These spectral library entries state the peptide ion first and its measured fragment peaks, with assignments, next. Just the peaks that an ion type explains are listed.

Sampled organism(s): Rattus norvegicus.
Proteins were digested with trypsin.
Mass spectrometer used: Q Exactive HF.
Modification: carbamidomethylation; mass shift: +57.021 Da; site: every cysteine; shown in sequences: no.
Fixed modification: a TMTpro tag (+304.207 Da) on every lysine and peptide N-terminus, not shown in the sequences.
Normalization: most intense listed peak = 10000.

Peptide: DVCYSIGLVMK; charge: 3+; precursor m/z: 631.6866
136.076,5400 (immonium Y)|305.215,2925 (cleaved tag)|451.320,6570 (y1)|519.310,3054 (b2)|582.361,10000 (y2)
679.341,7549 (b3)|681.430,4146 (y3)|842.404,4163 (b4)|851.535,2197 (y5)|911.425,7358 (b5-18)
929.436,8265 (b5)|1099.542,6444 (b7)
Est. probability: 0.98

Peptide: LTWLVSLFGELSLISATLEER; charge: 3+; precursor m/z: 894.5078
120.081,3719 (immonium F)|175.119,1932 (y1)|304.162,1421 (y2)|334.140,1425 (int FGE)|418.298,1596 (b1)
705.426,6830 (b3)|718.371,2846 (y6)|805.403,7748 (y7)|818.510,9607 (b4)|917.577,5785 (b5)
918.488,6114 (y8)|986.599,10000 (b6-18)|1004.608,6806 (b6)|1031.569,2574 (y9)|1099.683,6639 (b7-18)
1118.605,5839 (y10)|1231.689,2462 (y11)|1417.755,3307 (y13)|1564.827,1456 (y14)
Est. probability: 0.99